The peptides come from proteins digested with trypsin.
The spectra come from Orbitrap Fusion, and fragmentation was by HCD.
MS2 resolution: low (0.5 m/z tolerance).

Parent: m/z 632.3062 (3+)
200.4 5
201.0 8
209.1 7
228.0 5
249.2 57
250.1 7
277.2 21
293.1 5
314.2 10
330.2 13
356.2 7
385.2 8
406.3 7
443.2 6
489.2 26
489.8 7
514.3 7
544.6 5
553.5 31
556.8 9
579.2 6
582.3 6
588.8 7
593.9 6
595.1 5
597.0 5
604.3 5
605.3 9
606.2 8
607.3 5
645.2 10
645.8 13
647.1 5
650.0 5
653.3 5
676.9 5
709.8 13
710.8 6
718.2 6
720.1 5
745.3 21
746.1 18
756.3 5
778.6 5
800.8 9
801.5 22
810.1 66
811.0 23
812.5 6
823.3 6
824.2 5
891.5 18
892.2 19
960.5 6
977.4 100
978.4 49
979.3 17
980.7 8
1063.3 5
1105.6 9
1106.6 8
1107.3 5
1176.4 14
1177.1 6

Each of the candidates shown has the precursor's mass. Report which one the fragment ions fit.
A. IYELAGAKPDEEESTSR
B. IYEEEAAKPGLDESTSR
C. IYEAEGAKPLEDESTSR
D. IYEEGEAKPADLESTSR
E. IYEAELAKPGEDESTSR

Choice E, IYEAELAKPGEDESTSR. b and y ions that find a matching peak: 11 for A, 7 for B, 10 for C, 7 for D and 16 for E.

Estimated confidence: 99%
Peak assignments: a2+ at 249.2 | b2+ at 277.2 | b3+ at 406.3 | y9++ at 489.2 | y10++ at 553.5 | y5+ at 579.2 | y12++ at 645.8 | y13++ at 709.8 | y14++ at 745.3 | y15++ at 810.1 | y7+ at 823.3 | y16++ at 891.5 | y9+ at 977.4 | y9+ 13C at 978.4 | y10+ at 1105.6 | y11+ at 1176.4